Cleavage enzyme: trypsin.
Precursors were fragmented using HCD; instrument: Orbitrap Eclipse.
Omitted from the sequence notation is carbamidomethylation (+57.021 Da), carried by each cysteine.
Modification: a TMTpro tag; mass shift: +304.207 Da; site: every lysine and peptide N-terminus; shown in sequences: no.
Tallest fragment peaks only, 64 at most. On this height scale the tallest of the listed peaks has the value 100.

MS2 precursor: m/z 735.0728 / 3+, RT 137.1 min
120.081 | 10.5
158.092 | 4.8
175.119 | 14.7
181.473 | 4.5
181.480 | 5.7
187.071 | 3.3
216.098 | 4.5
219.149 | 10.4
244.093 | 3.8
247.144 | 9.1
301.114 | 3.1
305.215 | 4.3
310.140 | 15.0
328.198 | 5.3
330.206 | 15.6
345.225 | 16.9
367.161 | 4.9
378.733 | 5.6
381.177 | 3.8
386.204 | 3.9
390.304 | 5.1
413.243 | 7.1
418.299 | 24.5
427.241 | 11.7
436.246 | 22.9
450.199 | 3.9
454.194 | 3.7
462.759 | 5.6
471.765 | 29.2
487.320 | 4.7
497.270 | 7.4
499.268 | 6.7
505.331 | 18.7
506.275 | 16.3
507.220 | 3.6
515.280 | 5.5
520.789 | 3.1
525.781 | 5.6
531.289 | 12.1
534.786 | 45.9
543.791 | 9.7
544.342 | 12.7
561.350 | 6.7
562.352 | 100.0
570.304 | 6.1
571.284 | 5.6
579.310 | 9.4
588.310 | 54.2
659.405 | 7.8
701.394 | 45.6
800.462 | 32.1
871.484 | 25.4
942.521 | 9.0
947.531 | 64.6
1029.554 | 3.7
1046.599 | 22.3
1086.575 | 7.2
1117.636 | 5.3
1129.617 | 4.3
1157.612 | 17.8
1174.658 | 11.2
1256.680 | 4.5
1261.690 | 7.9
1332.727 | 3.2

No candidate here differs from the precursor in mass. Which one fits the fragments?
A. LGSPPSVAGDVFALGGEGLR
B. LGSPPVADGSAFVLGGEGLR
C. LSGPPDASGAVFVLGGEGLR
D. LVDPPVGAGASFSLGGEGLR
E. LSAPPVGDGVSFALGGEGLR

Best fit: C
Tally of matched b and y ions: 8 for A, 11 for B, 22 for C, 6 for D and 7 for E.

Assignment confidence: 99%
Fragment ions:
175.119,y1+
345.225,y3+
531.289,y5+
588.310,y6+
701.394,y7+
800.462,y8+
947.531,y9+
1046.599,y10+
1117.636,y11+
1174.658,y12+
1261.690,y13+
1332.727,y14+
418.299,b1+
505.331,b2+
562.352,b3+
659.405,b4+
871.484,b6+
942.521,b7+
1029.554,b8+
1086.575,b9+
1157.612,b10+
1256.680,b11+
158.092,y1-NH3+
328.198,y3-NH3+
570.304,y6-H2O+
571.284,y6-NH3+
487.320,b2-H2O+
544.342,b3-H2O+
390.304,a1+
1129.617,a10+
187.071,int DA
216.098,int ASG
219.149,int VF-CO
244.093,int GGE
247.144,int VF
301.114,int GGEG
310.140,int PPD
367.161,int GPPD
381.177,int PPDA
120.081,imm F
305.215,cleaved tag